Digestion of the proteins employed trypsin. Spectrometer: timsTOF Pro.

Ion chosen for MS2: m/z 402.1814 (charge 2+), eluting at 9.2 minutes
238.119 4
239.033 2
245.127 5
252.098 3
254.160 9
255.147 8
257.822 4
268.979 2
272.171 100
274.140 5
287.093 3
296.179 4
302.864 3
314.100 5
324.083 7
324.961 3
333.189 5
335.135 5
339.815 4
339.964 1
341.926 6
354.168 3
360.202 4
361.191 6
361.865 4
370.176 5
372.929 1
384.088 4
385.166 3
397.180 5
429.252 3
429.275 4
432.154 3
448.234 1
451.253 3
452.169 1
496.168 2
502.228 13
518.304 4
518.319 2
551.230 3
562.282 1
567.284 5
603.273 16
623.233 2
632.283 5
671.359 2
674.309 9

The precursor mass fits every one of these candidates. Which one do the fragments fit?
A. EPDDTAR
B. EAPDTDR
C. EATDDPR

Choose C, EATDDPR. Matched b and y ions by option: 1 for A, 2 for B and 4 for C.

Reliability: 99%
Marked peaks:
272.17,y2
603.27,y5
502.23,y4
254.16,y2-H2O
674.31,y6
255.15,y2-NH3
274.14,a3
370.18,y3-NH3